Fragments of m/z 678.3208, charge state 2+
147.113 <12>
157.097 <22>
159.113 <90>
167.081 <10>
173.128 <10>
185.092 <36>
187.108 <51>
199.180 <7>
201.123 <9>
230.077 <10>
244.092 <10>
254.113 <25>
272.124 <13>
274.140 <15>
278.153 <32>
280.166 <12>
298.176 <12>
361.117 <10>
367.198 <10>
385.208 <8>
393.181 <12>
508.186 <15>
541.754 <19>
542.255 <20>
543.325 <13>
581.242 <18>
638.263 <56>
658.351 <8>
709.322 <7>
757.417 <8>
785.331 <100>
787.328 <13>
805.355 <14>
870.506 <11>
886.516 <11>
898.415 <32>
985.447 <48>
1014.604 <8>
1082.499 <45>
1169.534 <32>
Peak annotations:
mz,ion
147.11,y1 +K
278.15,y2 +M
393.18,y3 +D
581.24,y5 +GM
638.26,y6 +G
785.33,y7 +F
898.42,y8 +I
985.45,y9 +S
1082.50,y10 +P
541.75,y10^2
1169.53,y11 +S
187.11,b2 +SV
274.14,b3 +S
159.11,a2
157.10,int. SP-28
167.08,int. SP-18
173.13,int. SI-28
185.09,int. SP
201.12,int. SI
254.11,int. SPS-18
272.12,int. SPS
280.17,int. PSI-18
298.18,int. PSI
361.12,int. GGMD
385.21,int. SPSI
542.26,y10^2 M+1
Leading candidate: SVSPSIFGGMDMK 99%
Molecular formula: C58H94N14O19S2
Calculated monoisotopic mass: 1354.6261 Da
Bond coverage: 10 of 12
Source protein: DNA replication licensing factor MCM5 (Mcm5, A0ABK0M285)
Protein's organism: Rattus norvegicus

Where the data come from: Origin (species): Rattus norvegicus. Sample conditions: material: beta cell line (insulinoma cells); extract: anti-FLAG co-immunoprecipitate, on-bead tryptic digest. Proteolysis was carried out with trypsin. The instrument was Q Exactive, and the fragmentation method was HCD.